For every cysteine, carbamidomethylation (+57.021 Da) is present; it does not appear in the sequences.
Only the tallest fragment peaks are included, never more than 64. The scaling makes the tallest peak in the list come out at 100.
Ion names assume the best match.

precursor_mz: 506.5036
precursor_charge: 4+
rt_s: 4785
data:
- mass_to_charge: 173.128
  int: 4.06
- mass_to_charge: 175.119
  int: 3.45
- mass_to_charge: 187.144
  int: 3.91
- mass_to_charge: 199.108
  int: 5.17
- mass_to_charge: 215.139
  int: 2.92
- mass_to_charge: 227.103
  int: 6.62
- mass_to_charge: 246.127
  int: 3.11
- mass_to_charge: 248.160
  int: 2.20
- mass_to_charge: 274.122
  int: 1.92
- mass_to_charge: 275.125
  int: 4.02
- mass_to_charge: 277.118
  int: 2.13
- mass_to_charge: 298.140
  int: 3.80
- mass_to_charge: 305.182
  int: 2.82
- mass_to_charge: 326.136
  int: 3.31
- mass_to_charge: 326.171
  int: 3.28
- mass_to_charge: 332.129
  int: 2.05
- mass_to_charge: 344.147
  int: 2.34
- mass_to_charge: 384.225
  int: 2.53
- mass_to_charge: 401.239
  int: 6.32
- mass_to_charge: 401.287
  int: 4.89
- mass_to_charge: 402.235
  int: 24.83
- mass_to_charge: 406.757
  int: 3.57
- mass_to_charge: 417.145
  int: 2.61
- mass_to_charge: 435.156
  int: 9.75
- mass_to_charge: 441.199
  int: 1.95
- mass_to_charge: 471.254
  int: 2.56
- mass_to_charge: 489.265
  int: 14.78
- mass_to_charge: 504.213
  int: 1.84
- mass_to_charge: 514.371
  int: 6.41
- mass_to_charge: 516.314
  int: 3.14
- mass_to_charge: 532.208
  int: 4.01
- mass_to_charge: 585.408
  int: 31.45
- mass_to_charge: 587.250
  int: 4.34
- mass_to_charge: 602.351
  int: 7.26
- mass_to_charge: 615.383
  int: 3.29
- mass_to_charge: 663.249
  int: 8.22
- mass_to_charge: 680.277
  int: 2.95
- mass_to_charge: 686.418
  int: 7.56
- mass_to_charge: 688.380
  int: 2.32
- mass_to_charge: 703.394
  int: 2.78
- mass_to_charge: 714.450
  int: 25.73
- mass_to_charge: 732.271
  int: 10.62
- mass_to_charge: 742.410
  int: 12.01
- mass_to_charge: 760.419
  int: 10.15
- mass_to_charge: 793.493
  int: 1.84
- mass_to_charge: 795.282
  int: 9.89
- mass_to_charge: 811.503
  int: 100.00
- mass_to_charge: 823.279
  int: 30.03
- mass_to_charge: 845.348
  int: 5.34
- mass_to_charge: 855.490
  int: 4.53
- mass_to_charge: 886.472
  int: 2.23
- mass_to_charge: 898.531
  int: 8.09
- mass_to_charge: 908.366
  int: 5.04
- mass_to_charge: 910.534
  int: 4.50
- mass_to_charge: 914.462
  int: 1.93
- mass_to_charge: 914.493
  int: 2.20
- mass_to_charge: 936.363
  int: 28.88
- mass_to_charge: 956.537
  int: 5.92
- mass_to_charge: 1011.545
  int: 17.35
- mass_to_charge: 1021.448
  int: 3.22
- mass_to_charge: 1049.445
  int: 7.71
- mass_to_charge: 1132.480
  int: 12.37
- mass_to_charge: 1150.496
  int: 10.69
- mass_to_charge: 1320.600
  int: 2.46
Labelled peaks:
  248.160 y2 +TK
  305.182 y3 +G
  402.235 y4 +P
  489.265 y5 +S
  602.351 y6 +L
  703.394 y7 +T
  760.419 y8 +G
  275.125 b2 +HH
  435.156 b3 +C
  532.208 b4 +P
  663.249 b5 +M
  332.129 b5++
  823.279 b6 +C
  936.363 b7 +L
  1049.445 b8 +I
  1150.496 b9 +T
  1320.600 b11 +LG
  384.225 y4-H2O
  471.254 y5-H2O
  742.410 y8-H2O
  855.490 y9-H2O
  956.537 y10-H2O
  417.145 b3-H2O
  1132.480 b9-H2O
  504.213 a4
  795.282 a6
  908.366 a7
  1021.448 a8
Suggested sequence: HHCPMCLITLGTLSPGTK
Conf.: 99%
Calculated mass: 2021.9849 Da
Explained intensity: 44%
Cleavages seen: 15 of 17
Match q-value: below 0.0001
Measured neutral mass: 2021.985 Da
Residues the ladder does not order: T17-K18
Probably co-isolated: LSPEAILLR, charge 2, m/z 506.31; its peaks: y1 175.119, y3 401.287, y4 514.371, y5 585.408, y6 714.450, y7 811.503, y8 898.531

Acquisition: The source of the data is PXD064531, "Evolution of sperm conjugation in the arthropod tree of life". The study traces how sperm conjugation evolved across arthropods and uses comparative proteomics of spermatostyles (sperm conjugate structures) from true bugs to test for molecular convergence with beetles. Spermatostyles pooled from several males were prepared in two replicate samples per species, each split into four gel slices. Sample details: organism: Cuerna striata; material: spermatostyles (pooled from several males); extract: SDS-PAGE gel slice, in-gel tryptic digest; fraction: gel slice 3. The protease here was trypsin. The mass spectrometer was Orbitrap Fusion Lumos.